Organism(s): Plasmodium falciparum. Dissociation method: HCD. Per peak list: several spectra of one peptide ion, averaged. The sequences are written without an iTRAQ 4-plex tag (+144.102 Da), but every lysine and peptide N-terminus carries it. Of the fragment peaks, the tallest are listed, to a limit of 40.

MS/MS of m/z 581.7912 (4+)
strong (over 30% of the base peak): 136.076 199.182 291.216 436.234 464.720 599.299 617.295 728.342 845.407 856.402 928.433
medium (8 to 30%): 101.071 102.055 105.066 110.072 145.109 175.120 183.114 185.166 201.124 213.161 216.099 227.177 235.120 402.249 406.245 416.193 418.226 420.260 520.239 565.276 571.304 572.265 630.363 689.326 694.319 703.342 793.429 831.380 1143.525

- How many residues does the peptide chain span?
  It contains 18 residues.

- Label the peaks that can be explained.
  imm. Q = 101.071 | imm. E = 102.055 | imm. H = 110.072 | imm. Y = 136.076 | intact tag = 145.109 | y1 = 175.120 | int IS-18 = 183.114 | int VL-28 = 185.166 | int LI-28 = 199.182 | int IS = 201.124 | int VL = 213.161 | int SQ = 216.099 | int LI = 227.177 | int PH = 235.120 | y6(2+) = 416.193 | b3-18 = 418.226 | b3 = 436.234 | y7(2+) = 464.720 | y8-17(2+) = 520.239 | y4 = 565.276 | a4 = 571.304 | y9(2+) = 572.265 | b4 = 599.299 | y5 = 694.319 | b5 = 728.342 | y6 = 831.380 | b6 = 856.402 | y7 = 928.433 | y9 = 1143.525

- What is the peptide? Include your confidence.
  FGSYEQVLISQPHEFNER, 99%

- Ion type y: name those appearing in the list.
  y1, y4, y5, y6, y7 and y9.